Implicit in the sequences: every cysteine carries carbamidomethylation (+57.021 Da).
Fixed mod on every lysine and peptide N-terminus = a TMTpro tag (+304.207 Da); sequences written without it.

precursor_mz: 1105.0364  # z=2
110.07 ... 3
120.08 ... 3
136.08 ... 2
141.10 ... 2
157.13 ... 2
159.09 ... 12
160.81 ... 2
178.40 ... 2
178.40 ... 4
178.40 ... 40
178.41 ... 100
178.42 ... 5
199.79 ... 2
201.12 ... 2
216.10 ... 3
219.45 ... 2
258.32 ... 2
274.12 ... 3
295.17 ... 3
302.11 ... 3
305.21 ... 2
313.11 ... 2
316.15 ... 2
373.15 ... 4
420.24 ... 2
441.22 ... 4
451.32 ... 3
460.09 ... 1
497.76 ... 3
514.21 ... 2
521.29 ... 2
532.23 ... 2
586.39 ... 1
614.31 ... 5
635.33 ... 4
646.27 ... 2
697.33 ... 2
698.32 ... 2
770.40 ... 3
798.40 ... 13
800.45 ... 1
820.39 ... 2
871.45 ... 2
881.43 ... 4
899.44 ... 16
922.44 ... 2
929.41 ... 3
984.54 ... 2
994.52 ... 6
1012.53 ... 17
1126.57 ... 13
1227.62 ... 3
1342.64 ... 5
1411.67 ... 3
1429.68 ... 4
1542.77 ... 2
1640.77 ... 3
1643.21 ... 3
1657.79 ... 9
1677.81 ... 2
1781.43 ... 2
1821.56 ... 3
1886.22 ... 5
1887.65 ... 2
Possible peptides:
1. DTNYTLNTDSLDWALY - 99%
Modified residues: only the fixed ones
Monoisotopic mass: 2208.0547 Da
Share of listed intensity explained: 37%
Observed mass: 2208.058 Da
Cleavage: one end was not made by the enzyme
Order not fixed by the main ion series: W13-A14, L15-Y16
Assignments:
110.07 ... 3 <?>
120.08 ... 3 <?>
136.08 ... 2 <Y immonium>
141.10 ... 2 <?>
157.13 ... 2 <?>
159.09 ... 12 <W immonium>
160.81 ... 2 <?>
178.40 ... 2 <?>
178.40 ... 4 <?>
178.40 ... 40 <?>
178.41 ... 100 <?>
178.42 ... 5 <?>
199.79 ... 2 <?>
201.12 ... 2 <?>
216.10 ... 3 <?>
219.45 ... 2 <?>
258.32 ... 2 <?>
274.12 ... 3 <?>
295.17 ... 3 <y(2)+>
302.11 ... 3 <?>
305.21 ... 2 <tag ion>
313.11 ... 2 <?>
316.15 ... 2 <DSL internal>
373.15 ... 4 <DWA internal>
420.24 ... 2 <b(1)+>
441.22 ... 4 <?>
451.32 ... 3 <?>
460.09 ... 1 <?>
497.76 ... 3 <?>
514.21 ... 2 <?>
521.29 ... 2 <b(2)+>
532.23 ... 2 <?>
586.39 ... 1 <?>
614.31 ... 5 <?>
635.33 ... 4 <b(3)+>
646.27 ... 2 <?>
697.33 ... 2 <?>
698.32 ... 2 <?>
770.40 ... 3 <a(4)+>
798.40 ... 13 <b(4)+>
800.45 ... 1 <?>
820.39 ... 2 <?>
871.45 ... 2 <a(5)+>
881.43 ... 4 <b(5)-H2O+>
899.44 ... 16 <b(5)+>
922.44 ... 2 <?>
929.41 ... 3 <?>
984.54 ... 2 <a(6)+>
994.52 ... 6 <b(6)-H2O+>
1012.53 ... 17 <b(6)+>
1126.57 ... 13 <b(7)+>
1227.62 ... 3 <b(8)+>
1342.64 ... 5 <b(9)+>
1411.67 ... 3 <y(12)+>
1429.68 ... 4 <b(10)+>
1542.77 ... 2 <b(11)+>
1640.77 ... 3 <b(12)-NH3+>
1643.21 ... 3 <?>
1657.79 ... 9 <b(12)+>
1677.81 ... 2 <?>
1781.43 ... 2 <?>
1821.56 ... 3 <?>
1886.22 ... 5 <?>
1887.65 ... 2 <?>

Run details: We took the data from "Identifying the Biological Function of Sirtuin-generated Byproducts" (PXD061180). Organism of origin: Homo sapiens. Recorded for this sample: strain: HCT116; material: cell lysate; extract: soluble fraction after 48-58 °C heat gradient; multiplexed treatments: water control, O-acetyl-ADP-ribose, ADP-ribose, nicotinamide, NAD, AMP (1 mM each). The digesting enzyme was trypsin. Instrument: Orbitrap Fusion Lumos, HCD.